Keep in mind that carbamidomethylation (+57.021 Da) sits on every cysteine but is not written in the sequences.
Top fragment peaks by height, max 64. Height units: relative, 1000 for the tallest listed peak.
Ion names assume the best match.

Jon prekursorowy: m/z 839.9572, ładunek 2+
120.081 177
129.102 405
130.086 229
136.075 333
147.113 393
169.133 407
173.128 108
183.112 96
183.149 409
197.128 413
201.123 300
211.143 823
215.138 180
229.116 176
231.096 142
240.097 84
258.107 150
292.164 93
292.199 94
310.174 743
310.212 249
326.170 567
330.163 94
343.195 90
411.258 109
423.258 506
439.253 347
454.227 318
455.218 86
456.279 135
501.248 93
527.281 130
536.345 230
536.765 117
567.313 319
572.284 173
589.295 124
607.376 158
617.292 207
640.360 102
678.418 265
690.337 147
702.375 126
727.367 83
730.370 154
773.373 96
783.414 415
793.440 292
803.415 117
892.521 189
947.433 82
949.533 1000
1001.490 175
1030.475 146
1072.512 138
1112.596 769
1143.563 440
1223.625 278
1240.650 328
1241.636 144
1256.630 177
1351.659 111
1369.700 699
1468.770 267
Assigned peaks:
- 147.113: y1
- 310.174: y2
- 423.258: y3
- 536.345: y4
- 607.376: y5
- 678.418: y6
- 793.440: y7
- 892.521: y8
- 949.533: y9
- 1112.596: y10
- 1240.650: y11
- 1369.700: y12
- 1468.770: y13
- 783.414: y14²⁺
- 211.143: b2
- 310.212: b3
- 439.253: b4
- 567.313: b5
- 730.370: b6
- 1001.490: b9
- 1072.512: b10
- 1143.563: b11
- 1256.630: b12
- 129.102: y1-H2O
- 130.086: y1-NH3
- 292.164: y2-H2O
- 1223.625: y11-NH3
- 292.199: b3-H2O
- 183.149: a2
- 411.258: a4
- 702.375: a6
- 169.133: int. PV-CO
- 197.128: int. PV
- 201.123: int. VE-CO
- 229.116: int. VE
- 240.097: int. EQ-H2O
- 258.107: int. EQ
- 326.170: int. PVE
- 454.227: int. PVEQ
- 617.292: int. PVEQY
- 136.075: imm Y
Putative IDs:
  LPVEQYGVDAAILYK | secure
Mods: none | Monoisotopic mass: 1677.8978 Da | Intensity explained: 83% | From protein: Uroporphyrinogen decarboxylase (hemE, A0ABM5LUQ1) | Protein positions: 61-75 | Taxon: Bacillus atrophaeus

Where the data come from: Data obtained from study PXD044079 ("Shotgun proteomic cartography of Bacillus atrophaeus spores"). Organism(s): Bacillus atrophaeus ATCC 9372. The sample: strain: ATCC 9372; material: spores; extract: SDS-PAGE single band, trypsin digest. Proteins were cut into peptides with trypsin. Spectra from Q Exactive HF.